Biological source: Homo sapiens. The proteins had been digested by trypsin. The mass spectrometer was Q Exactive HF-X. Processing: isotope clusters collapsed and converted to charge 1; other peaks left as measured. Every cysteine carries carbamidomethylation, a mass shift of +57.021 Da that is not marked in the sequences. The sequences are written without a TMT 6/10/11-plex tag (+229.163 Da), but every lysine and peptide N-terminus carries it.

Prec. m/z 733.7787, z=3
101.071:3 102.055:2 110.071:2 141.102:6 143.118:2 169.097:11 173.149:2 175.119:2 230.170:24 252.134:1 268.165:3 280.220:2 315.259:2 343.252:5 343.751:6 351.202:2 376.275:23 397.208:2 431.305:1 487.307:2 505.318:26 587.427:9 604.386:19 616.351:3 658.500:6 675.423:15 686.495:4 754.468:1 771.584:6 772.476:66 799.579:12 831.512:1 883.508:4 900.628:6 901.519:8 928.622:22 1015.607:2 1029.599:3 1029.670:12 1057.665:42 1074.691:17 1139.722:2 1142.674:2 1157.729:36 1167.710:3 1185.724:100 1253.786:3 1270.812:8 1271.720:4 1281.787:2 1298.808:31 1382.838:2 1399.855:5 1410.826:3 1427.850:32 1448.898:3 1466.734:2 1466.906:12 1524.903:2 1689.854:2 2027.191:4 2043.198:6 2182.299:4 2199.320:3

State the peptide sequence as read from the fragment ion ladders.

Precursor m/z 733.7787 at 3+ works out to 2198.314 Da neutral mass.

In the y series, reading runs from the C-terminus and begins at water plus a proton (19.018):
y1 376.275: +357.257 = K(+229.16)
y2 505.318: +129.043 = E
y3 604.386: +99.068 = V
y4 675.423: +71.037 = A
y5 772.476: +97.053 = P
y6 901.519: +129.043 = E
Difference between MH+ and the last y ion: 1297.80 = a stretch that the mass alone does not identify

In the b series, reading runs from the N-terminus and begins at a proton (1.007):
b1 587.427: +586.420 = K(+229.16) with the terminal +229.16
b2 686.495: +99.068 = V
b3 799.579: +113.084 = L/I
b4 928.622: +129.043 = E
b5 1057.665: +129.043 = E
b6 1185.724: +128.059 = Q
b7 1298.808: +113.084 = L/I
b8 1427.850: +129.042 = E
b9 1524.903: +97.053 = P

For the matched peptide, KVIEEQLEPAVEK, the calculated mass is 2198.313 Da. Telling L from I takes more than these masses.

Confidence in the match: 99%
Peak annotations: b6 1185.724, y5 772.476, b5 1057.665, a6 1157.729, b8 1427.850, b7 1298.808, y2 505.318, whole tag 230.170, y1 376.275, b4 928.622, y3 604.386, y4 675.423, b3 799.579, a5 1029.670, int(PA) 169.097, b1 587.427, a7 1270.812, y6 901.519, a2 658.500, a3 771.584, a4 900.628, int(PA-CO) 141.102, b2^2 343.751, a8 1399.855, y6-H2O 883.508, b2 686.495, b8-NH3 1410.826, int(PAV) 268.165, precursor 2199.320, Imm-Q 101.071, b6-H2O 1167.710, y2-H2O 487.307, int(EPAV) 397.208, b7-NH3 1281.787, b9 1524.903, Imm-E 102.055, y5-H2O 754.468